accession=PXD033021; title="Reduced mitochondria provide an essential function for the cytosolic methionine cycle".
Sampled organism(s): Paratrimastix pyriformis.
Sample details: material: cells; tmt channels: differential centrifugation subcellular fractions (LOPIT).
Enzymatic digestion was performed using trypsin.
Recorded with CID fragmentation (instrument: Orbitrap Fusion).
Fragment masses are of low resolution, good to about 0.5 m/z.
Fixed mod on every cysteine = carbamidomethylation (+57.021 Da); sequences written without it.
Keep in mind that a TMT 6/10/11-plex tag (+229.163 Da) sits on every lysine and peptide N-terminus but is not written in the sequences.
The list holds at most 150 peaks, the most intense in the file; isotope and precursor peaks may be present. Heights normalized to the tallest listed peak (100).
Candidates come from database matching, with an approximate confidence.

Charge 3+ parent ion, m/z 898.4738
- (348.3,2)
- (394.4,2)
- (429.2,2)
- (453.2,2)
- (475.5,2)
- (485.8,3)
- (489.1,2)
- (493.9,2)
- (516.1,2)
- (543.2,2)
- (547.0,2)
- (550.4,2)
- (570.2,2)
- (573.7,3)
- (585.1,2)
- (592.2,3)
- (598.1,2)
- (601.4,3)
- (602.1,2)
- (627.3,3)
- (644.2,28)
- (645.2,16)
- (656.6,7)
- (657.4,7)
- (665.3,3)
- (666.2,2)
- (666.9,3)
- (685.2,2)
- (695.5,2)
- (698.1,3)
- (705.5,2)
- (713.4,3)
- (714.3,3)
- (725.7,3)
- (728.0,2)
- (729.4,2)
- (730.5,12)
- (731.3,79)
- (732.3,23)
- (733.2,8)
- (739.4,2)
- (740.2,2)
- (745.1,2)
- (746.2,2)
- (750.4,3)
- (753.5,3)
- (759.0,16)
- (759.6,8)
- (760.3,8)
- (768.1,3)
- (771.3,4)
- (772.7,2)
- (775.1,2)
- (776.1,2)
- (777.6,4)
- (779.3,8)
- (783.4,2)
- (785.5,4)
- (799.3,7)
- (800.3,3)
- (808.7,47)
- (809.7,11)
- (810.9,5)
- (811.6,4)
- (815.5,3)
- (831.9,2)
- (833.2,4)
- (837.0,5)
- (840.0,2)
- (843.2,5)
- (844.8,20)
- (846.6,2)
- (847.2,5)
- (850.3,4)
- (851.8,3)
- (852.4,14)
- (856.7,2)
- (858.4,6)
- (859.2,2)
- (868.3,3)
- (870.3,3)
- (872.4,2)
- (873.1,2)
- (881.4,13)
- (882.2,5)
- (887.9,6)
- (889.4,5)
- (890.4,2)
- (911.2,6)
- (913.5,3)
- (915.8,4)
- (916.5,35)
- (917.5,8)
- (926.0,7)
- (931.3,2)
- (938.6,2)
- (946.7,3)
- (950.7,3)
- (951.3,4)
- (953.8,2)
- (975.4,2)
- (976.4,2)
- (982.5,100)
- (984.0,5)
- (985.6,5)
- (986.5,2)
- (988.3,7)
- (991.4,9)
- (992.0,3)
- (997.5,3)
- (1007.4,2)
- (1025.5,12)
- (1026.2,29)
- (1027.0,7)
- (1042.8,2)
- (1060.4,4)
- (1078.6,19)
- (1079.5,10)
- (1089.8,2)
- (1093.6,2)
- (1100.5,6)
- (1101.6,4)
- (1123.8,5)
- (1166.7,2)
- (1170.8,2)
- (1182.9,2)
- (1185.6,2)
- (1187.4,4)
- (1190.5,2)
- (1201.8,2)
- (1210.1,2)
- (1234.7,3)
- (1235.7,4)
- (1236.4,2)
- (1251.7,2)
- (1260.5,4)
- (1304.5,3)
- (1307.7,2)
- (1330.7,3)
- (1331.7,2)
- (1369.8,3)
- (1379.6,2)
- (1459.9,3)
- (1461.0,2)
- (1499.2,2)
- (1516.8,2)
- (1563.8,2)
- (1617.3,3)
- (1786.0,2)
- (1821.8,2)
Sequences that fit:
#1 SLLDLSELTEEGVSFISPVDGTR - 0.99
Theoretical neutral mass: 2692.4010 Da
Mass error: -0.5 ppm
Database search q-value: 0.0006
From protein: Queuine tRNA-ribosyltransferase catalytic subunit 1 (PAPYR_5699, A0ABQ8UKM3)
Location: 120-142
Termini: one end was not made by the enzyme
Order not shown by the fragments: S1-L5, E7-L8, T9-E10, F15-I16, P18-R23
Peaks accounted for: 644.2 is y6, 645.2 is y6 13C, 730.5 is b11++, 731.3 is y7, 732.3 is y7 13C, 753.5 is b5-H2O, 759.0 is b12++, 771.3 is b5, 808.7 is b13++, 844.8 is y16-H2O++ or y8, 852.4 is b14++, 858.4 is b6, 916.5 is b15-H2O++, 982.5 is b16++, 991.4 is y9, 1025.5 is b17++, 1078.6 is y10, 1079.5 is y10 13C, 1100.5 is b8, 1101.6 is b8 13C, 1234.7 is y12, 1330.7 is b10, 1331.7 is b10 13C